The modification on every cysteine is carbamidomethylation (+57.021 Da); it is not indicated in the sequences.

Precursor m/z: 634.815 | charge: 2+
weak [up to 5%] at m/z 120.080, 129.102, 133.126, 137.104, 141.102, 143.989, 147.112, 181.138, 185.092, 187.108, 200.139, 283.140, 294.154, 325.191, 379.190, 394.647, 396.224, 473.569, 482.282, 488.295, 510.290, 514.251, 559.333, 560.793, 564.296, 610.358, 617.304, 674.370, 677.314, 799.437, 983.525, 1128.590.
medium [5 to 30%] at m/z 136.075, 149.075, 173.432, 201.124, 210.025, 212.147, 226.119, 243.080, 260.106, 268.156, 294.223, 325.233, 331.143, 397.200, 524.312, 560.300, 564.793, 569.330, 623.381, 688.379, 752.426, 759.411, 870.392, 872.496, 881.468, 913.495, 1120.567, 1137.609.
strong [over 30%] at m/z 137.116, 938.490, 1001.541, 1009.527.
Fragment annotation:
y1: 181.14
y2: 294.22
y4: 524.31
y5: 623.38
y6: 752.43
y7: 881.47
y8: 938.49
y9: 1009.53
b2: 260.11
b3: 331.14
y10-17: 1120.57
b2-17: 243.08
int. VT: 201.12
Proposed peptide: MQAGEEVTELR(+6) (confident)
Chemical formula: C45[13C]6H87N15O20S
Monoisotopic mass: 1267.6174 Da
Matched intensity: 42%
Bonds covered: 8 of 10
Organism: Homo sapiens
Residues whose order the peaks leave open: M1-Q2, T8-E9

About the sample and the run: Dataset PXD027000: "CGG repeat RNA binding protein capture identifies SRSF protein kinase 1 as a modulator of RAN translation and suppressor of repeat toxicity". The sample originates from Homo sapiens. Conditions of this sample: strain: HEK293T; material: cells; extract: FLAG pull-down of PP7-tagged RNA. The protein sample was treated with trypsin for digestion. Instrument: Orbitrap Fusion (fragmentation by HCD).